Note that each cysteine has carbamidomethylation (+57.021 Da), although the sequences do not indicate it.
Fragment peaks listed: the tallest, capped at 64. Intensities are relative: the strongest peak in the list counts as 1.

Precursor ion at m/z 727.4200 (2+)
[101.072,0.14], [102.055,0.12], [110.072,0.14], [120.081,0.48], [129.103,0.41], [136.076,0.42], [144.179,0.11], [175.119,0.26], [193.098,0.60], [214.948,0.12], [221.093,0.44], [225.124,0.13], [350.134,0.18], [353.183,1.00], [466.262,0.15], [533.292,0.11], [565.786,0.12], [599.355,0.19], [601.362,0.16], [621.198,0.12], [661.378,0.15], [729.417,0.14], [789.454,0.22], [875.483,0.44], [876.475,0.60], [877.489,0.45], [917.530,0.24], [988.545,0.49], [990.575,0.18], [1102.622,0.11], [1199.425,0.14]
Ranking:
  (-17.03)-QIQLAQKLEIMR (probable)
PTMs: cyclisation to pyroglutamate on the N-terminus | Formula: C64H112N18O18S | Precursor error: +9.1 ppm | Share of listed intensity explained: 34% | Organism: Homo sapiens | Observed mass: 1452.825 Da | Order not fixed by the main ion series: Q1-I2, L8-M11
Fragment assignments: {"Q immonium": 101.07, "E immonium": 102.06, "y1": 175.12, "b2": 225.12, "b3": 353.18, "b4": 466.26, "y5": 661.38, "y6": 789.45, "y7": 917.53, "y8": 988.55}

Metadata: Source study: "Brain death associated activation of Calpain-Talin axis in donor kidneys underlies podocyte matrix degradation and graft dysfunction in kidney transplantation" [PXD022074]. The analysed material came from Homo sapiens. Sample details: run type: fraction series; material: kidney cortex biopsy, pooled; fraction: gel slice 07. For digestion, trypsin was used. Measured on Q Exactive HF.